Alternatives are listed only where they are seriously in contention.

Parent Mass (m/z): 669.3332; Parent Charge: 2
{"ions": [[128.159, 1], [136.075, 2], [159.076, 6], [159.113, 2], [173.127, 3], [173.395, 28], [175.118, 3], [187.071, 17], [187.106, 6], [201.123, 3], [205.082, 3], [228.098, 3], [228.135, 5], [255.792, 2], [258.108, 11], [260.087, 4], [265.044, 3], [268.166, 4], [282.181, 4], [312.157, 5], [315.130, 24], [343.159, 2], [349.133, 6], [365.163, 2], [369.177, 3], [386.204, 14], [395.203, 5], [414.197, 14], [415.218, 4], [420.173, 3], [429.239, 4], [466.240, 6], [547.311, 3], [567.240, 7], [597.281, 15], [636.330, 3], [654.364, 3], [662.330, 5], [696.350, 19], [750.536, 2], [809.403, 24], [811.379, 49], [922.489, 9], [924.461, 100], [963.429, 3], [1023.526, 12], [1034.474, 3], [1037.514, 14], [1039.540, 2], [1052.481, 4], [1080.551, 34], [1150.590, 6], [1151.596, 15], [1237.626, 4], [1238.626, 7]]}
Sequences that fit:
1. DAAGVLDVMAGYR: strong
Calculated monoisotopic mass: 1336.6445 Da
Precursor error: +5.5 ppm
Explained intensity: 64%
Backbone bonds with an ion: 10 of 12
Protein: 6-aminohexanoate-cyclic-dimer hydrolase (nylA1, A0A0D8FVF4)
Residues: 219-231
Identified fragments:
mz,ion
175.118,y1
395.203,y3
466.240,y4
597.281,y5
696.350,y6
811.379,y7
924.461,y8
1023.526,y9
1080.551,y10
1151.596,y11
187.071,b2
258.108,b3
315.130,b4
414.197,b5
159.076,a2
386.204,a5
228.135,internal AGV
136.075,immonium Y

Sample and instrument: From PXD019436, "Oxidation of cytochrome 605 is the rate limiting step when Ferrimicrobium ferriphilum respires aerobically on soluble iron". The specimen is from Ferrimicrobium acidiphilum DSM 19497. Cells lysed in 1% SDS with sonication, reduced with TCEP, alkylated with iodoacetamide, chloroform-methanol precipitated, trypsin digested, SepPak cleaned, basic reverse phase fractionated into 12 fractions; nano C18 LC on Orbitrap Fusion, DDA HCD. Sample details: run type: fraction series; strain: DSM 19497; material: cells; fraction: basic reverse phase fraction 10. The proteins were cleaved with trypsin. Fragmentation: HCD; instrument: Orbitrap Fusion.